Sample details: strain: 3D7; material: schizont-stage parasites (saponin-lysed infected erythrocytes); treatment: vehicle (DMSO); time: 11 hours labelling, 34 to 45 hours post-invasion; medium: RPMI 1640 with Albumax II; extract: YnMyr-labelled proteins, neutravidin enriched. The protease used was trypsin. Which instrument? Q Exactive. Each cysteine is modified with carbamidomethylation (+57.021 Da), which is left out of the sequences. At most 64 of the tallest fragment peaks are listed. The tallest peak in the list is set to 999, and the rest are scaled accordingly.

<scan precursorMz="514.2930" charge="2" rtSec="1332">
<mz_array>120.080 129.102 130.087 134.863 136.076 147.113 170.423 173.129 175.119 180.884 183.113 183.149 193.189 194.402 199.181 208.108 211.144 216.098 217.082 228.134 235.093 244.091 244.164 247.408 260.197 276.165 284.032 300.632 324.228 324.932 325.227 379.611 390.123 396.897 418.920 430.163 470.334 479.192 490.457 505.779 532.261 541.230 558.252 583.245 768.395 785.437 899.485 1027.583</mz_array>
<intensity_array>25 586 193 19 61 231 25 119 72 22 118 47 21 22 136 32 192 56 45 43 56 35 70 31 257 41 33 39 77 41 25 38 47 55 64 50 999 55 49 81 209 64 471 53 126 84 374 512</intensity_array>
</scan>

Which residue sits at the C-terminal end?
Lysine [K].

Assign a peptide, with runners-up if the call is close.
KNEADPLLK, confident

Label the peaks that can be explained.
{"129.102": "y1-H2O", "130.087": "y1-NH3", "147.113": "y1", "183.149": "int. PL-CO", "211.144": "int. PL", "216.098": "int. NE-CO", "244.091": "int. NE", "260.197": "y2", "324.228": "int. PLL", "470.334": "y4", "505.779": "p-NH3^2+", "541.230": "b5-NH3", "558.252": "b5", "768.395": "b7", "785.437": "y7", "899.485": "y8", "1027.583": "p"}

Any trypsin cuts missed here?
missed=1; after K1.

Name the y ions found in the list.
y1, y2, y4, y7 and y8.

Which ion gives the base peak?
You are looking at y4 at m/z 470.334, which corresponds to the last 4 residues (PLLK), charge 1+.

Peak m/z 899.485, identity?
Assignment for m/z 899.485: y8, i.e. the last 8 residues (NEADPLLK), charge 1+.